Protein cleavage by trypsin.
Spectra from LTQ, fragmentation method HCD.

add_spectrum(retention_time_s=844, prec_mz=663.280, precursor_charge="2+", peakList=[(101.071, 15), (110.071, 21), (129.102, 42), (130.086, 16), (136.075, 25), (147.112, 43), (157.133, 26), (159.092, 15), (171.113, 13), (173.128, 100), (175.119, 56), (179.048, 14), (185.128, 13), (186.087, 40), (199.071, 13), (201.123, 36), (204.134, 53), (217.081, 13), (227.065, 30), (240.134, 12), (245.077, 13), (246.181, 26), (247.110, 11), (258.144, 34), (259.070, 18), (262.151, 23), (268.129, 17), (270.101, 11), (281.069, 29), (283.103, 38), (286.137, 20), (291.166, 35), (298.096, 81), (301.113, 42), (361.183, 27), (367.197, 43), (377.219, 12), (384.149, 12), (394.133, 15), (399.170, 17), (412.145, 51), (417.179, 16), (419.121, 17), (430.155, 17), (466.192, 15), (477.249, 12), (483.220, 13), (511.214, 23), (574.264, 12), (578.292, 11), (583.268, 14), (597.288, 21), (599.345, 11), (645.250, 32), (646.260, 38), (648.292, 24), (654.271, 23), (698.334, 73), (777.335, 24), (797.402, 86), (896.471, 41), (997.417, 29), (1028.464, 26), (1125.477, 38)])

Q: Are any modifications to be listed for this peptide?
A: Yes, the peptide bears carbamidomethylation on C1.

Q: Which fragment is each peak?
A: 147.112 y1 +K | 204.134 y2 +G | 291.166 y3 +S | 477.249 y4 +W | 578.292 y5 +T | 1028.464 y9 | 583.268 y10 2+ +H | 298.096 b2 +C(+57.02)H | 129.102 y1-H2O | 130.086 y1-NH3 | 574.264 y10-H2O 2+ | 270.101 a2 | 654.271 p-H2O 2+ | 110.071 imm. H | 136.075 imm. Y | 159.092 imm. W

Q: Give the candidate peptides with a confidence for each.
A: C(+57.02)HTDAYTWSGK
Confidence: 99%
Other candidates: none in contention